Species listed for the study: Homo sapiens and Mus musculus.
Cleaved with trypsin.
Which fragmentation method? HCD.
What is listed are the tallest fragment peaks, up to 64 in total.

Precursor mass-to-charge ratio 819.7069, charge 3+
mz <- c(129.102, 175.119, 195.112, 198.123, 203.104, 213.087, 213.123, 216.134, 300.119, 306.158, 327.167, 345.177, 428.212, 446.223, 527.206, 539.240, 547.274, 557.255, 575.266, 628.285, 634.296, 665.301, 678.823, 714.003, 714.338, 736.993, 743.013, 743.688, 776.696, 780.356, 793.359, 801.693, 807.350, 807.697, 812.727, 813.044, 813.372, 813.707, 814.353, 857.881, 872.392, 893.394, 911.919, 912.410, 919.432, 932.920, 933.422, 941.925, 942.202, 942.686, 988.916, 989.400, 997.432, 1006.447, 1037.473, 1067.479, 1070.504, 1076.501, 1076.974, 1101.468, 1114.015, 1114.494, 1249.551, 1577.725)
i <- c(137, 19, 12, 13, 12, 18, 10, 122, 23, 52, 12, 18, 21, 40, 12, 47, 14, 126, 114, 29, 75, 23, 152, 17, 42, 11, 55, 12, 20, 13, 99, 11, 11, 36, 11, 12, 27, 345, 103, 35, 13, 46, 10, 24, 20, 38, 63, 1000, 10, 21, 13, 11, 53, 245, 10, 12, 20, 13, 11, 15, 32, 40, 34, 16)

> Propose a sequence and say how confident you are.
ETSKEPAEGGDGSHRLGDAQEMR
Match confidence: 99%

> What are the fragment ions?
941.925: y18++, 813.707: precursor-H2O+++, 1006.447: y19++, 678.823: y12++, 557.255: b5-H2O, 216.134: SK internal, 575.266: b5, 793.359: y15++, 634.296: y5, 933.422: y18-NH3++, 743.013: y21+++, 997.432: y19-H2O++, 306.158: y2, 893.394: y17++, 714.338: y20+++ 13C, 446.223: b4, 932.920: y18-H2O++, 857.881: y16++, 1114.015: y21++, 912.410: b18++, 300.119: b3-H2O, 428.212: b4-H2O, 776.696: y22+++, 1070.504: y20++, 919.432: y8, 175.119: y1, 213.087: b2-H2O, 345.177: SKE internal, 714.003: y20+++, 1101.468: b11, 547.274: a5, 198.123: SK-H2O internal, 872.392: b8, 327.167: SKE-H2O internal, 1067.479: b21-H2O++, 527.206: PAEGGD internal, 203.104: a2